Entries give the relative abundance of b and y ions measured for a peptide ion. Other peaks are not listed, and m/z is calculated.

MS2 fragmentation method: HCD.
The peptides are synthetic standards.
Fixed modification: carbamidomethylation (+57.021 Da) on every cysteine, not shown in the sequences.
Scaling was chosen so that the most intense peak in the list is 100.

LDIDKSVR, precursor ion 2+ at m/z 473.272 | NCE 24
229.118:33.3 <b2>,359.216:100.0 <y6^2>,361.219:16.7 <y3>
416.730:83.3 <y7^2>,489.314:33.3 <y4>,604.341:58.3 <y5>
717.425:41.7 <y6>,832.452:33.3 <y7>

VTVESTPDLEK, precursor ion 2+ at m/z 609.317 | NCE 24
147.113:3.0 <y1>,201.123:87.0 <b2>,276.155:4.0 <y2>
300.192:5.0 <b3>,389.239:4.0 <y3>,429.234:21.0 <b4>
459.724:2.0 <y8^2>,504.266:1.0 <y4>,509.259:50.0 <y9^2>
516.266:4.0 <b5>,559.782:19.0 <y10^2>,601.319:35.0 <y5>
617.314:2.0 <b6>,702.367:23.0 <y6>,789.399:91.0 <y7>
918.441:100.0 <y8>,1017.510:92.0 <y9>,1118.558:15.0 <y10>

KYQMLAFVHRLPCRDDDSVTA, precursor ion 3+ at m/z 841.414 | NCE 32
191.103:32.7 <y2>,292.166:27.6 <b2>,420.224:13.8 <b3>
551.265:6.9 <b4>,664.349:5.2 <b5>,702.830:3.4 <y12^2>
771.360:13.8 <y13^2>,820.894:8.6 <y14^2>,878.385:3.4 <y8>
894.428:32.7 <y15^2>,929.947:48.3 <y16^2>,958.493:5.2 <b15^2>
986.489:48.3 <y17^2>,1016.006:5.2 <b16^2>,1052.009:68.9 <y18^2>
1073.520:6.9 <b17^2>,1116.038:100.0 <y19^2>,1117.036:65.5 <b18^2>
1135.468:10.3 <y10>,1166.570:5.2 <b19^2>,1197.570:63.8 <y20^2>
1248.552:5.2 <y11>

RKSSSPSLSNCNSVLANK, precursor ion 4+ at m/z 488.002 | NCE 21
147.113:5.7 <y1>,223.142:2.9 <y4^2>,261.156:8.6 <y2>
332.193:22.9 <y3>,348.853:5.7 <b10^3>,365.696:5.7 <b7^2>
402.196:14.3 <b11^3>,422.238:17.1 <b8^2>,440.210:5.7 <b12^3>
445.277:100.0 <y4>,453.229:8.6 <y8^2>,465.754:17.1 <b9^2>
469.221:57.1 <b13^3>,502.244:5.7 <b14^3>,522.775:37.1 <b10^2>
544.345:48.6 <y5>,598.300:42.8 <y17^3>,602.791:25.7 <b11^2>
631.377:37.1 <y6>,659.812:28.6 <b12^2>,703.328:25.7 <b13^2>
745.420:17.1 <y7>,752.862:11.4 <b14^2>

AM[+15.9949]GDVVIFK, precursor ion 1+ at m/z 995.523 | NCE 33
147.113:20.9 <y1>,219.080:23.1 <b2>,276.101:7.7 <b3>
294.181:67.0 <y2>,391.128:74.7 <b4>,407.265:89.0 <y3>
490.197:100.0 <b5>,506.334:64.8 <y4>,589.265:86.8 <b6>
605.402:33.0 <y5>,702.349:25.3 <b7>,720.429:3.3 <y6>
777.451:18.7 <y7>,849.417:6.6 <b8>

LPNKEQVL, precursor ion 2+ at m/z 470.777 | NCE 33
132.102:36.0 <y1>,211.144:20.0 <b2>,231.170:20.0 <y2>
325.187:4.0 <b3>,355.695:6.0 <b6^2>,359.229:2.0 <y3>
405.229:7.0 <b7^2>,414.235:100.0 <y7^2>,453.282:6.0 <b4>
616.366:12.0 <y5>,710.383:36.0 <b6>,730.409:35.0 <y6>
809.452:15.0 <b7>,827.462:43.0 <y7>

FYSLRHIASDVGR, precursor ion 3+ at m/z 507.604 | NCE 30
175.119:3.0 <y1>,311.139:3.0 <b2>,331.209:18.0 <y3>
402.711:6.0 <b6^2>,427.728:1.0 <y8^2>,446.236:2.0 <y4>
459.253:4.0 <b7^2>,494.772:3.0 <b8^2>,505.778:3.0 <y9^2>
533.268:13.0 <y5>,562.320:6.0 <y10^2>,595.801:3.0 <b10^2>
604.305:22.0 <y6>,605.836:100.0 <y11^2>,667.356:4.0 <b5>
687.368:46.0 <y12^2>,717.389:3.0 <y7>,804.415:14.0 <b6>
854.448:3.0 <y8>